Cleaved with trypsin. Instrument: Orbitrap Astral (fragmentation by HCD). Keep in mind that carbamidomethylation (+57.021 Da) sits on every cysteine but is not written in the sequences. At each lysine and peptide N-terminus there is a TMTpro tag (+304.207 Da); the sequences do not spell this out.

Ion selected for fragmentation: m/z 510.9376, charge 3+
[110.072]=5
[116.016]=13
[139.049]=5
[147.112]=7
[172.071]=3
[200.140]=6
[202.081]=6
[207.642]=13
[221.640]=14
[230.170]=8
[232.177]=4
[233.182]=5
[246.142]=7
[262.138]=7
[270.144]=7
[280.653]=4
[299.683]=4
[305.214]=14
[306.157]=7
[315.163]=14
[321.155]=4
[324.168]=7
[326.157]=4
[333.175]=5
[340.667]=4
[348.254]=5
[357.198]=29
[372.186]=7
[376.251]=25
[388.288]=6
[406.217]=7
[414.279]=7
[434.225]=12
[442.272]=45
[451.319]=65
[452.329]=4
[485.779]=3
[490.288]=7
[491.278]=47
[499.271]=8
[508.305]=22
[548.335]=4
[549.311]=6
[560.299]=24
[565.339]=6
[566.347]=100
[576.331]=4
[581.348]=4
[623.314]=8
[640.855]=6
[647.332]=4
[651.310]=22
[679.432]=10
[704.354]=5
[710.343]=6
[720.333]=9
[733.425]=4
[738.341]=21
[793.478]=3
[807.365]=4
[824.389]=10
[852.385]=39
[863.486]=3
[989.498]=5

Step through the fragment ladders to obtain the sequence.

A precursor at m/z 510.9376 with charge 3+ means a neutral mass of 1529.791 Da.

From the C-terminus, the y series, with water plus one proton (19.018) as its origin:
y1 451.319: +432.301 = K(+304.21)
y2 566.347: +115.028 = D
y3 679.432: +113.085 = L/I
y4 793.478: +114.046 = N
From: last y ion; to: whole peptide (MH+); difference: 737.32 = a gap that this step does not resolve

Stepping through the b ions from the N-terminus, beginning from a proton (1.007):
b1 376.251: +375.244 = A with the terminal +304.21
b2 491.278: +115.027 = D
b3 651.310: +160.032 = C(+57.02)
b4 738.341: +87.031 = S
b5 852.385: +114.044 = N
Difference between MH+ less water and the last b ion: 660.40 = a gap that this step does not resolve

We match the spectrum to ADCSNIDK, calculated mass 1529.800 Da. These steps cannot tell L from I.

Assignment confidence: confident
Annotated peaks: {"451.319": "y1 +K", "566.347": "y2 +D", "679.432": "y3 +I", "793.478": "y4 +N", "376.251": "b1 +A", "491.278": "b2 +D", "651.310": "b3 +C", "738.341": "b4 +S", "852.385": "b5 +N", "548.335": "y2-H2O", "863.486": "y5-NH3", "720.333": "b4-H2O", "348.254": "a1", "623.314": "a3", "710.343": "a4", "824.389": "a5", "202.081": "SN internal", "305.214": "tag ion"}